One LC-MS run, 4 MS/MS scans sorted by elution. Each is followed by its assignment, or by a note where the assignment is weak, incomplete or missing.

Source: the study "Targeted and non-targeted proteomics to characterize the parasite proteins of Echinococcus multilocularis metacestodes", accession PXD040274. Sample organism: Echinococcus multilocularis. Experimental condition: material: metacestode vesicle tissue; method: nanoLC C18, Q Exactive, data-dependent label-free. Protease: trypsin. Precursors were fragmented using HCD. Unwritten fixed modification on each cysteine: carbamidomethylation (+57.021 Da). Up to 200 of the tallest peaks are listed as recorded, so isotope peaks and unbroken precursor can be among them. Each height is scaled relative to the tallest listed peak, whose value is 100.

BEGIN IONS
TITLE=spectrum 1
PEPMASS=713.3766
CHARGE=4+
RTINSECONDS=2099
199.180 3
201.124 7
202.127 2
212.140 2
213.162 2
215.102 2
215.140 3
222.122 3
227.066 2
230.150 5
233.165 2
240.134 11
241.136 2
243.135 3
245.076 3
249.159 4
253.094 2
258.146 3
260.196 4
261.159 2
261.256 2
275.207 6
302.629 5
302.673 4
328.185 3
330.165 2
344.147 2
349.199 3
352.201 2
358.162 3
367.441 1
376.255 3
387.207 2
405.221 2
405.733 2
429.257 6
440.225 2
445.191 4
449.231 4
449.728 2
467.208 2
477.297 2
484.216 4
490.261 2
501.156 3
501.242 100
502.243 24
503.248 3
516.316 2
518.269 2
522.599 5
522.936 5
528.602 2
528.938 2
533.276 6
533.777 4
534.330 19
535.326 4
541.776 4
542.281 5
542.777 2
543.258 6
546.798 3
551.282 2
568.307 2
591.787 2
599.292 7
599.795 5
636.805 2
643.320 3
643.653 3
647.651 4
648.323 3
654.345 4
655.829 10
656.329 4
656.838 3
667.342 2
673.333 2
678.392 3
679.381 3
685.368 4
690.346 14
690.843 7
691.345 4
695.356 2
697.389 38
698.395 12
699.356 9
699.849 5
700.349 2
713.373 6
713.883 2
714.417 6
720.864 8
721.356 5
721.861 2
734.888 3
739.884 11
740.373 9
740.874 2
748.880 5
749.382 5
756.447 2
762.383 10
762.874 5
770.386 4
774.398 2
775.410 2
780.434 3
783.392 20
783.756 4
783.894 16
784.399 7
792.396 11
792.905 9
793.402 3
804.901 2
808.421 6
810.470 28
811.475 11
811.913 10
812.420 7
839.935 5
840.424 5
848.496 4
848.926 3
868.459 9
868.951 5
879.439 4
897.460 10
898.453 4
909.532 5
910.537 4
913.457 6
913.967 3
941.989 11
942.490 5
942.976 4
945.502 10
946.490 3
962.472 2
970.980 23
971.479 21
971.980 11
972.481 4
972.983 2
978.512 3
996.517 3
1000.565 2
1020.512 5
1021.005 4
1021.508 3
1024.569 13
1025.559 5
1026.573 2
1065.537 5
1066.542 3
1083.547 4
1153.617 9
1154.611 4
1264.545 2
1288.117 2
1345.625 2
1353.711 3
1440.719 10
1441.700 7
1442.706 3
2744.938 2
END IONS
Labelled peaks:
LS internal	201.124
LS internal 13C	202.127
VL internal	213.162
DV internal	215.102
LE-CO internal	215.140
ED-H2O internal	227.066
y4-H2O++	230.150
LE internal	243.135
ED internal	245.076
HD internal	253.094
y2	275.207
DVL internal	328.185
SLE internal	330.165
EDV internal	344.147
y6++	349.199
LED internal	358.162
y3	376.255
y7++	405.733
SLED internal	445.191
y4	477.297
b4-NH3	484.216
b4	501.242
b4 13C	502.243
b4 13C2	503.248
y5-H2O	516.316
b14+++	528.602
b14+++ 13C	528.938
y5	534.330
b9++	541.776
b9++ 13C	542.281
y10-H2O++	568.307
b10++	599.292
b10++ 13C	599.795
b17+++	647.651
b11++	655.829
b11++ 13C	656.329
y6-H2O	679.381
b12-H2O++	690.346
b12-H2O++ 13C	690.843
b12-H2O++ 13C2	691.345
b6	695.356
y6	697.389
y6 13C	698.395
b12++	699.356
PIHHDL internal	713.373
b13-H2O++	739.884
b13-NH3++	740.373
b13-NH3++ 13C	740.874
b13++	748.880
b13++ 13C	749.382
a7	780.434
b14-H2O++	783.392
y21+++	783.756
b14-H2O++ 13C	783.894
b14-H2O++ 13C2	784.399
b14++	792.396
b14++ 13C	792.905
b14++ 13C2	793.402
b7	808.421
y7	810.470
y7 13C	811.475
b15-H2O++	839.935
b15-NH3++	840.424
b15++	848.926
y8	909.532
y8 13C	910.537
b16++	913.457
b16++ 13C	913.967
b8	945.502
b17-NH3++	962.472
b17++	970.980
b17++ 13C	971.479
b17++ 13C2	971.980
b17++ 13C3	972.481
b18++	1020.512
b18++ 13C	1021.005
b18++ 13C2	1021.508
y9	1024.569
b9-NH3	1065.537
b9-NH3 13C	1066.542
y10	1153.617
y10 13C	1154.611
b23++	1288.117
y12	1353.711
Matches:
1. RTQDPPIHHDLSVSLEDVLYGTTKK via the M+1 peak [secure]

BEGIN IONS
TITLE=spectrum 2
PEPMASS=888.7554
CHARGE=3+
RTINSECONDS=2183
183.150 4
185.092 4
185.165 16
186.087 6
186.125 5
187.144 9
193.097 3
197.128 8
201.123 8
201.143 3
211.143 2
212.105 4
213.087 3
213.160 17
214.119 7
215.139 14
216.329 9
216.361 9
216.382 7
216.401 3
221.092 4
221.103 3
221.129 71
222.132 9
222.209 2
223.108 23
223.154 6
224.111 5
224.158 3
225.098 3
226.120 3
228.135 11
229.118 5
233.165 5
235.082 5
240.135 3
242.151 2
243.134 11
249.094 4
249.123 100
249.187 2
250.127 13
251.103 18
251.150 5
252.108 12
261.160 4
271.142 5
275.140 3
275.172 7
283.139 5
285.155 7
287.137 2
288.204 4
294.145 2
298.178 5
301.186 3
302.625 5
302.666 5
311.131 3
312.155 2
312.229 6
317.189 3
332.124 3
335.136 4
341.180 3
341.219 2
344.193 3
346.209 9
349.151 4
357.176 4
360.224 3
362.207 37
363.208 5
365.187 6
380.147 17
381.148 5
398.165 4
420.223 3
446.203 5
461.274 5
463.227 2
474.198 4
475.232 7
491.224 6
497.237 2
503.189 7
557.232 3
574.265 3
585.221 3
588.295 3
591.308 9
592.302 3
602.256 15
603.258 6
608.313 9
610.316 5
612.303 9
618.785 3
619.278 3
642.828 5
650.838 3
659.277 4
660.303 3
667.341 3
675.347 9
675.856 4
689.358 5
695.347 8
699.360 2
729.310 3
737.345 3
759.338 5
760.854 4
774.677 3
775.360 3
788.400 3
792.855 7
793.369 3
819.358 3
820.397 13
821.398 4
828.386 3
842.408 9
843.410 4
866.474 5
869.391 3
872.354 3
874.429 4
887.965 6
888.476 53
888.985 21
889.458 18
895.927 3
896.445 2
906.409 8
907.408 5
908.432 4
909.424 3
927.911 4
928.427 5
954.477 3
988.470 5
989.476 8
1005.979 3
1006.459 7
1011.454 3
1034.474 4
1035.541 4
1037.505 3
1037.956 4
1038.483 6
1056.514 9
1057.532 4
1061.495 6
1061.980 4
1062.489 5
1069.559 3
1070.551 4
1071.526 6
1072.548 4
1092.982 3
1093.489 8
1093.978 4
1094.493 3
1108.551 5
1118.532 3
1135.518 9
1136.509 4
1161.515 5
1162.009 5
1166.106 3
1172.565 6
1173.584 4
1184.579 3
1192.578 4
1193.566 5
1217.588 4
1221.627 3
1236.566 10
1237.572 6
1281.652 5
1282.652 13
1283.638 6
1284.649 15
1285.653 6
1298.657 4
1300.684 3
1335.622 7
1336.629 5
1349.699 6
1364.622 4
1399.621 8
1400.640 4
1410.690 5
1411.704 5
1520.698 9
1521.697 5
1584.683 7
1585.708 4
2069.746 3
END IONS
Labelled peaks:
y2-NH3	201.123
a2	221.129
a2 13C	222.132
b2	249.123
b2 13C	250.127
GNV internal	271.142
y3	275.172
VQG internal	285.155
YGN internal	335.136
IVQ internal	341.219
b3-H2O	344.193
y4	346.209
QGY internal	349.151
b3	362.207
b3 13C	363.208
b4	461.274
y6	612.303
y11++	618.785
y7-CH4SO	695.347
y7	759.338
y14-CH4SO++	760.854
y14++	792.855
y8-CH4SO	842.408
y8-CH4SO 13C	843.410
y17-CH4SO++	895.927
y8	906.409
y8 13C	907.408
y17++	927.911
y9	1034.474
y19++	1037.956
y10-CH4SO	1071.526
y20-H2O++	1092.982
y20-NH3++	1093.489
y10	1135.518
y11-CH4SO	1172.565
y11	1236.566
y11 13C	1237.572
y12-CH4SO	1335.622
y12-CH4SO 13C	1336.629
y12	1399.621
b13-NH3	1410.690
b13-NH3 13C	1411.704
y14	1584.683
Matches:
1. TFIVQGYGNVGQYTTQFM[Oxidation]HEAGAK via the M+1 peak [favoured]
2. TFIVQGYGN[Deamidated]VGQYTTQFM[Oxidation]HEAGAK [outside chance]
Either deamidation, or the instrument picked a heavier isotope.

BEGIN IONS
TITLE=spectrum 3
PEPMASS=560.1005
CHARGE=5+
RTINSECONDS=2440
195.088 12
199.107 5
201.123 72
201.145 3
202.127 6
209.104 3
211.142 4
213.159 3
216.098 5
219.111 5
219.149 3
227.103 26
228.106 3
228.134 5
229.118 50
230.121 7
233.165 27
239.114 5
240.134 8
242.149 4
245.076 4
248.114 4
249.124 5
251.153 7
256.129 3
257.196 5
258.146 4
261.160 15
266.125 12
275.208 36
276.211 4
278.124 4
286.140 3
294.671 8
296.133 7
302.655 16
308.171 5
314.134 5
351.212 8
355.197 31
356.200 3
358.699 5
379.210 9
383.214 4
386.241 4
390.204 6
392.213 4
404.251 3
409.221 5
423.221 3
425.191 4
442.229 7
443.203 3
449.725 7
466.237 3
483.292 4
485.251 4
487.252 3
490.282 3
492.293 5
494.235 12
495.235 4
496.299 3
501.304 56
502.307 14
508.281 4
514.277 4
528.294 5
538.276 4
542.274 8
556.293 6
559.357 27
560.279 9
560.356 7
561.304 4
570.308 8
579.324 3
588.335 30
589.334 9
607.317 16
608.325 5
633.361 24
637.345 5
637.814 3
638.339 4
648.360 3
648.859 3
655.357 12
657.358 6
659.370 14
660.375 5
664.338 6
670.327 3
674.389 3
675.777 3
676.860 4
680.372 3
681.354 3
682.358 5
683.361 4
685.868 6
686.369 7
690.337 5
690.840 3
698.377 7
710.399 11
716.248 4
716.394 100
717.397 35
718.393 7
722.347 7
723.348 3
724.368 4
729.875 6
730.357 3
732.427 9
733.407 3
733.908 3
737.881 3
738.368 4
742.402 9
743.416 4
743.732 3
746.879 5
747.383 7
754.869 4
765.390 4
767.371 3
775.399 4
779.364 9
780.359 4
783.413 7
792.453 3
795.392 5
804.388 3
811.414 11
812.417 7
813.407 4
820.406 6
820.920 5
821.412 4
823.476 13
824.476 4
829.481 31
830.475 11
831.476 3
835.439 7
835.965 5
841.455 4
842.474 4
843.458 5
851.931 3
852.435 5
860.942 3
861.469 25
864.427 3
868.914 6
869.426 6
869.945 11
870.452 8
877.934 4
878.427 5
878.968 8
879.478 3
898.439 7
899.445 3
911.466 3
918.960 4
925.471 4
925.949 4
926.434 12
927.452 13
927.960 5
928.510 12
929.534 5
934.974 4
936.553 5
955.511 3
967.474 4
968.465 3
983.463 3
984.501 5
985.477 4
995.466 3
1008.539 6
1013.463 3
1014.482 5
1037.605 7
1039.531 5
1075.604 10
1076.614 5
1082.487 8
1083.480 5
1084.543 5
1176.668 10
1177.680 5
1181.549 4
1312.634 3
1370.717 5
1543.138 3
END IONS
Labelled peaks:
GH internal	195.088
PE-CO internal	199.107
a2	201.123
a2 13C	202.127
AH internal	209.104
VI internal	213.159
GAS internal	216.098
PE internal	227.103
PE internal 13C	228.106
b2	229.118
b2 13C	230.121
HT internal	239.114
EK-H2O internal	240.134
y4-H2O++	242.149
TF internal	249.124
y4++	251.153
ASP internal	256.129
y2-H2O	257.196
EK internal	258.146
GAH internal	266.125
y2	275.208
y2 13C	276.211
GHT-H2O internal	278.124
DLG internal	286.140
y5++	294.671
GHT internal	296.133
IGH internal	308.171
SPE internal	314.134
PEK internal	355.197
PEK internal 13C	356.200
y7++	358.699
LGAH internal	379.210
y3-H2O	386.241
y3	404.251
b8-H2O++	409.221
SPEK internal	442.229
GHTF internal	443.203
y4-H2O	483.292
HTFV internal	485.251
y4	501.304
y4 13C	502.307
y25^5	514.277
y15+++	528.294
precursor-H2O^5	556.293
a6	579.324
y5	588.335
y5 13C	589.334
b6	607.317
b6 13C	608.325
y12-H2O++	648.360
y12-NH3++	648.859
y12++	657.358
y6	659.370
y6 13C	660.375
y13-H2O++	676.860
y13++	685.868
y13++ 13C	686.369
y7-H2O	698.377
y7	716.394
y7 13C	717.397
y14-H2O++	733.407
y14-NH3++	733.908
y14++	742.402
y8	829.481
b8	835.439
b17-H2O++	851.931
b17-H2O++ 13C	852.435
b17++	860.942
y17++	878.968
y17++ 13C	879.478
b18-H2O++	925.471
b10	1039.531
y10	1075.604
y10 13C	1076.614
y11	1176.668
y11 13C	1177.680
b13	1312.634
y13	1370.717
Matches:
1. IDLGAHIDGFSSVIGHTFVIGASPEKK via the M+1 peak [secure]

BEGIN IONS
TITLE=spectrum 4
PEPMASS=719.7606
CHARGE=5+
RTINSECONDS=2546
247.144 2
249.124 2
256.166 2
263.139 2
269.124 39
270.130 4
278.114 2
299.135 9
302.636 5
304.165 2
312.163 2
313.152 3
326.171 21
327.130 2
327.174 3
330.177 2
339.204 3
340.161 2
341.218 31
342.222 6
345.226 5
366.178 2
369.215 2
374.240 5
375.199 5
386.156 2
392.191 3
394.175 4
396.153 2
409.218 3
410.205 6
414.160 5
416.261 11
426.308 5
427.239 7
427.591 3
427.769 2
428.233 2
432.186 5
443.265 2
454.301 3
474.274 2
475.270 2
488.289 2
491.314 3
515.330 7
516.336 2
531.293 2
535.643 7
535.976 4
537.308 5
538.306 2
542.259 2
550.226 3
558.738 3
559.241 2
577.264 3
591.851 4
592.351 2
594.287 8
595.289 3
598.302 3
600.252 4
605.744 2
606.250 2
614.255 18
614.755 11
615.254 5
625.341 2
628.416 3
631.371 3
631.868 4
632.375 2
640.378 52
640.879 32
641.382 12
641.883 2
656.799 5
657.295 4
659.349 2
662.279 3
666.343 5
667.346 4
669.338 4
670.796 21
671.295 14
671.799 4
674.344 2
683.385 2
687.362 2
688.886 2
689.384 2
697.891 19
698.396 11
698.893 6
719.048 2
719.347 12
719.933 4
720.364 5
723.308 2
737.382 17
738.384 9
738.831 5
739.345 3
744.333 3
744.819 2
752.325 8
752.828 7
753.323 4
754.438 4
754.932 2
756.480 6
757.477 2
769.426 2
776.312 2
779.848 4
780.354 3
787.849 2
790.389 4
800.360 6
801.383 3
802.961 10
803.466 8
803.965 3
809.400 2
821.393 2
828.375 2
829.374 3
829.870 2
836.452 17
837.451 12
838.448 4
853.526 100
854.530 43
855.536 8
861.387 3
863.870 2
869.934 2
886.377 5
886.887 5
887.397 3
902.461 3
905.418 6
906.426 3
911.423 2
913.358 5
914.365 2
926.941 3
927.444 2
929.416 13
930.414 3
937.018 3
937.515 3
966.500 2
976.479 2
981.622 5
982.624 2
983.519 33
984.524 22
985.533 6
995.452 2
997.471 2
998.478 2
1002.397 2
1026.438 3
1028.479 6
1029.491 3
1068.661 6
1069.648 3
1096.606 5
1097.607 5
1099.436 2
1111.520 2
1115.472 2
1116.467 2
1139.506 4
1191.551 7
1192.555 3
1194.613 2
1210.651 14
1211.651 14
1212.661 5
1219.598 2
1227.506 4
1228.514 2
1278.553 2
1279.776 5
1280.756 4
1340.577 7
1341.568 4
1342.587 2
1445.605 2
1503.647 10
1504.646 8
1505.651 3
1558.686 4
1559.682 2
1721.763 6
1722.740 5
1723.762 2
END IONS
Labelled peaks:
PGN internal	269.124
PGN internal 13C	270.130
PNS internal	299.135
PLD internal	326.171
DPN internal	327.130
PLD internal 13C	327.174
NSK internal	330.177
PGAL internal	339.204
GALV internal	341.218
GALV internal 13C	342.222
y3	345.226
PGNP internal	366.178
DPNS internal	414.160
y4	416.261
WQL internal	428.233
YPGN internal	432.186
y10++	491.314
y5	515.330
y5 13C	516.336
y16+++	535.643
y16+++ 13C	535.976
y12++	591.851
y12++ 13C	592.351
PGNPLD internal	594.287
PGNPLD internal 13C	595.289
y6	628.416
y13-H2O++	631.371
y13-NH3++	631.868
y13-NH3++ 13C	632.375
y13++	640.378
y13++ 13C	640.879
y13++ 13C2	641.382
y13++ 13C3	641.883
y14-H2O++	688.886
y14-NH3++	689.384
y14++	697.891
y14++ 13C	698.396
y14++ 13C2	698.893
b11++	723.308
y15++	754.438
y8	756.480
y8 13C	757.477
b12++	779.848
b12++ 13C	780.354
y16++	802.961
y16++ 13C	803.466
y16++ 13C2	803.965
y9	853.526
y9 13C	854.530
y9 13C2	855.536
b13++	861.387
b15-H2O++	929.416
y19++	937.018
y19++ 13C	937.515
y10	981.622
y10 13C	982.624
y11	1068.661
b11	1445.605
b12	1558.686
b12 13C	1559.682
b13	1721.763
Matches:
1. AFPQCQFDHWQLYPGNPLDPNSKPGALVAGIR via the M+1 peak [secure]